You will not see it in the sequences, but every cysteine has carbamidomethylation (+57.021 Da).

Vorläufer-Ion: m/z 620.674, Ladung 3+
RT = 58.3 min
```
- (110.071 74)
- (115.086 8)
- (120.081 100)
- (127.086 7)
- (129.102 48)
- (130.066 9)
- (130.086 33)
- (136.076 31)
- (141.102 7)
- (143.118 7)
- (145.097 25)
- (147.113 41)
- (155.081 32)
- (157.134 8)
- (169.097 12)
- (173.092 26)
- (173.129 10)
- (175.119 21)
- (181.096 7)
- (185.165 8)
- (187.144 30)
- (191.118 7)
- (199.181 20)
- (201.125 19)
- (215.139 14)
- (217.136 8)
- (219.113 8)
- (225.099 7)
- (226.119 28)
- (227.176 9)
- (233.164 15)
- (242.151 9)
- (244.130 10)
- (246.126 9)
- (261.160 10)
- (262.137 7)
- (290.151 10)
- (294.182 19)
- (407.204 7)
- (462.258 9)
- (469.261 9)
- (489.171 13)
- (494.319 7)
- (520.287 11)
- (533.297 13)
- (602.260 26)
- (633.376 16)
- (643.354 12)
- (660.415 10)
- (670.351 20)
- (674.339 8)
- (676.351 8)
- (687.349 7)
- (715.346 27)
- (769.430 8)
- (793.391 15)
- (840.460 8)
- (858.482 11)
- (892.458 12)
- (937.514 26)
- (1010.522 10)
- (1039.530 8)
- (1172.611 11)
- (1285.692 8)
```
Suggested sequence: ATAAFILANEHNVTLFK - 90%
Molecular formula: C86H134N22O24 | Calculated mass: 1858.9941 Da | Matched intensity: 59%
Identified fragments:
* 110.07 = immonium H
* 120.08 = immonium F
* 129.10 = y(1)-18
* 130.09 = y(1)-17
* 145.10 = a(2)
* 147.11 = y(1)
* 155.08 = b(2)-18
* 173.09 = b(2)
* 173.13 = internal-VT-28
* 187.14 = internal-TL-28
* 191.12 = internal-AF-28
* 199.18 = internal-IL-28
* 201.13 = internal-VT
* 215.14 = internal-TL
* 219.11 = internal-AF
* 226.12 = b(3)-18
* 227.18 = internal-IL
* 233.16 = internal-FI-28
* 244.13 = b(3)
* 261.16 = internal-FI
* 290.15 = internal-AAF
* 294.18 = y(2)
* 643.35 = y(11)(2+)
* 858.48 = y(7)
* 1172.61 = y(10)
* 1285.69 = y(11)

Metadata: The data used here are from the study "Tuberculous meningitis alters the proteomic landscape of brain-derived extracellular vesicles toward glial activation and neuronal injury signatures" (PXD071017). The sample was sourced from Oryctolagus cuniculus. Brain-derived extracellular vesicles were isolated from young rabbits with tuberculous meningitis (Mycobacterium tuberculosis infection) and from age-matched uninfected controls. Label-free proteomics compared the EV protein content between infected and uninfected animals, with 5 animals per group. Recorded for this sample: material: brain-derived extracellular vesicles. Proteolytic enzyme: trypsin. The peptides were measured on Orbitrap Exploris 240.